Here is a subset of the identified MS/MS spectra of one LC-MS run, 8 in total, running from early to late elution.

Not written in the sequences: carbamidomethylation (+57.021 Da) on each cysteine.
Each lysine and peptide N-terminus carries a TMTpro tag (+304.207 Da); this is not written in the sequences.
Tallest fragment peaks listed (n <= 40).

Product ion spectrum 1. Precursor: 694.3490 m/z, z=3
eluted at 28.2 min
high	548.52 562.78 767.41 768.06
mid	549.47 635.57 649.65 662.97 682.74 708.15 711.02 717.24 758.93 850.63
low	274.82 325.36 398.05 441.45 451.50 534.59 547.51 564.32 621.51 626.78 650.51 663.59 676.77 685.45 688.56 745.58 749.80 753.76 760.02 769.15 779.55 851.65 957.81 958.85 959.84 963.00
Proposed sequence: CVGGTAGCDSYTPK - firm
Peak identities: 274.82 [y2^2+] | 325.36 [y3^2+] | 451.50 [y1] | 534.59 [b8^2+] | 548.52 [y2] | 549.47 [y2 M+1] | 564.32 [b2] | 621.51 [b3] | 635.57 [b10^2+] | 649.65 [y3] | 708.15 [b11-H2O^2+] | 717.24 [b11^2+] | 767.41 [b12^2+] | 779.55 [b5] | 850.63 [b6] | 851.65 [b6 M+1]

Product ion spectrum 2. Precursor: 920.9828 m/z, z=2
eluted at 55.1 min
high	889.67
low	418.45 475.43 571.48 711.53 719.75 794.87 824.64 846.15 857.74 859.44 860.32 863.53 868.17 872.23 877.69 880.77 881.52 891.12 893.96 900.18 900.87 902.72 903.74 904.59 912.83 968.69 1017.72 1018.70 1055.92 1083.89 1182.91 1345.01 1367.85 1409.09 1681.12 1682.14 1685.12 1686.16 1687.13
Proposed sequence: ENYLGNSLM(ox)APVGR - good
Peak identities: 711.53 [b3] | 824.64 [b4] | 863.53 [b5-H2O] | 881.52 [b5]

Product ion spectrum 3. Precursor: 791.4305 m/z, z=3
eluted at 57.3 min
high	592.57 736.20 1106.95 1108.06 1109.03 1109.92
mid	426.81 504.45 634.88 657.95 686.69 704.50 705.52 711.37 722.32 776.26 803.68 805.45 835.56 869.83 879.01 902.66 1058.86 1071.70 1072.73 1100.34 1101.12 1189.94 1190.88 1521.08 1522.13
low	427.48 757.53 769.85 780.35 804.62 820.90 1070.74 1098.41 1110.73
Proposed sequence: KDSEDMGVVVSLGTGNR - firm
Peak identities: 504.45 [y5] | 592.57 [b5^2+] | 657.95 [b6^2+] | 686.69 [b7^2+] | 704.50 [y7] | 736.20 [b8^2+] | 803.68 [y8] | 804.62 [y8 M+1] | 869.83 [b11-H2O^2+] | 902.66 [y9] | 1058.86 [y11] | 1189.94 [y12] | 1190.88 [y12 M+1] | 1521.08 [y15] | 1522.13 [y15 M+1]

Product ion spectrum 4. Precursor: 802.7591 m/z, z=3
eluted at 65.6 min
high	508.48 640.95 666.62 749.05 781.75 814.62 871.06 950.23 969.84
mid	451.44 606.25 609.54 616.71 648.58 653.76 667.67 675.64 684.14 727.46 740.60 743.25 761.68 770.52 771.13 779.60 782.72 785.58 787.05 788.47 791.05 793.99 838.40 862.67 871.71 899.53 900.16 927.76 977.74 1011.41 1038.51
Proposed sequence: ESAM(ox)NNAGNASFILGTGK - good
Peak identities: 451.44 [y1] | 508.48 [y2] | 609.54 [y3] | 640.95 [b10^2+] | 666.62 [y4] | 667.67 [y4 M+1] | 675.64 [b11-H2O^2+] | 749.05 [b12-H2O^2+] | 779.60 [y5] | 814.62 [b13^2+] | 871.06 [b14^2+] | 899.53 [b15^2+] | 950.23 [b16^2+] | 1038.51 [b7]

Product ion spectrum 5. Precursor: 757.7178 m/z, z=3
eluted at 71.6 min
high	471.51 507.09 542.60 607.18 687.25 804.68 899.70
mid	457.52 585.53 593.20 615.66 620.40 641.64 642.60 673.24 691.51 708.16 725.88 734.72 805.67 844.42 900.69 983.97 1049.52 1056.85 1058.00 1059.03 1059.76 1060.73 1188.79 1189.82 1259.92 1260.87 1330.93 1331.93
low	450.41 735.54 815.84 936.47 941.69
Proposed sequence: WEALHAAECPCGPSLIR - firm
Peak identities: 450.41 [y8^2+] | 471.51 [b5^2+ or y4-NH3] | 507.09 [b6^2+] | 542.60 [b7^2+] | 585.53 [y5] | 607.18 [b8^2+] | 620.40 [b2] | 642.60 [y6] | 687.25 [b9^2+] | 691.51 [b3] | 734.72 [y13^2+] | 804.68 [b4] | 805.67 [b4 M+1] | 815.84 [b11^2+] | 899.70 [y8] | 900.69 [y8 M+1] | 941.69 [b5] | 1059.76 [y9] | 1060.73 [y9 M+1] | 1188.79 [y10] | 1189.82 [y10 M+1] | 1259.92 [y11] | 1260.87 [y11 M+1] | 1330.93 [y12] | 1331.93 [y12 M+1]

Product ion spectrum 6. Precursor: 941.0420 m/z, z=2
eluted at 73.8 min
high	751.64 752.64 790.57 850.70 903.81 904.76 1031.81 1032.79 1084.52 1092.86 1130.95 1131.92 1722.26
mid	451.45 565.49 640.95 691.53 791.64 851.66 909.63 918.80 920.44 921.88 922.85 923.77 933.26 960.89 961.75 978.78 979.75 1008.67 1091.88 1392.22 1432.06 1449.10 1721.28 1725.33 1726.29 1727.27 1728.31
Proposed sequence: EEQVIQVWNK - firm
Peak identities: 451.45 [y1] | 565.49 [y2] | 691.53 [b3] | 751.64 [y3] | 752.64 [y3 M+1] | 790.57 [b4] | 791.64 [b4 M+1] | 850.70 [y4] | 851.66 [y4 M+1] | 903.81 [b5] | 904.76 [b5 M+1] | 978.78 [y5] | 1031.81 [b6] | 1091.88 [y6] | 1130.95 [b7]

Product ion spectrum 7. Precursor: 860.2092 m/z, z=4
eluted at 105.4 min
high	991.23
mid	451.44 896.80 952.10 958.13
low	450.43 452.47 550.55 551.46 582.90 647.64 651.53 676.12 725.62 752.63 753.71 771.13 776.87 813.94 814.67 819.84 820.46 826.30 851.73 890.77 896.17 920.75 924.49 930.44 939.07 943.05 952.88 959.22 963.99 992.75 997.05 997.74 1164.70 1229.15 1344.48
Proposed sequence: WSDQVMLEGVNSEDKEMVTTVK - good
Peak identities: 451.44 [y1] | 452.47 [y1 M+1] | 550.55 [y2] | 551.46 [y2 M+1] | 651.53 [y3] | 752.63 [y4] | 753.71 [y4 M+1] | 826.30 [b12^2+] | 851.73 [y5] | 890.77 [b13^2+] | 1164.70 [b7]

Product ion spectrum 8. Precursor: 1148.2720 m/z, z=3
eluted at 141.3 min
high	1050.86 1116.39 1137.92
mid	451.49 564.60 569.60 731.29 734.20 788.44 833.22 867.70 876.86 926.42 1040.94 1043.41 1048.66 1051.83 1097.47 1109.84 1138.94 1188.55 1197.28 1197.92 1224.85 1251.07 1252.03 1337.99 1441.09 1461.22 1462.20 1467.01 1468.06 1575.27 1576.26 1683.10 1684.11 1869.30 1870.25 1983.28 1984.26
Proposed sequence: DNYGLNQDLESESVNPILSPNQFLK - firm
Peak identities: 451.49 [y1] | 564.60 [y2] | 569.60 [y7^2+] | 731.29 [y10^2+] | 734.20 [b10^2+] | 788.44 [y11^2+] | 833.22 [b12-H2O^2+] | 867.70 [b5] | 876.86 [b13-H2O^2+] | 926.42 [b14-H2O^2+] | 1040.94 [b16^2+] | 1050.86 [y6] | 1051.83 [y6 M+1] | 1097.47 [b17^2+] | 1109.84 [b7] | 1137.92 [y7] | 1138.94 [y7 M+1] | 1188.55 [b19-H2O^2+] | 1197.28 [b19^2+] | 1224.85 [b8] | 1251.07 [y8] | 1252.03 [y8 M+1] | 1337.99 [b9] | 1461.22 [y10] | 1462.20 [y10 M+1] | 1467.01 [b10] | 1468.06 [b10 M+1] | 1575.27 [y11] | 1576.26 [y11 M+1] | 1683.10 [b12] | 1684.11 [b12 M+1] | 1869.30 [b14] | 1870.25 [b14 M+1] | 1983.28 [b15] | 1984.26 [b15 M+1]

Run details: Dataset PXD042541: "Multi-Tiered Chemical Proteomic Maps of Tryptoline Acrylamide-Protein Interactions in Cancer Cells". Sample organism: Homo sapiens. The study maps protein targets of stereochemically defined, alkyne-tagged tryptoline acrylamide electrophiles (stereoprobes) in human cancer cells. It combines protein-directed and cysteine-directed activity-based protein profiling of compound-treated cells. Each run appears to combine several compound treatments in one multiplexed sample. Recorded for this sample: strain: Ramos; material: cells. Cleaved with trypsin. Fragmentation mode: CID. Low-resolution MS/MS; allow 0.5 m/z on fragment masses.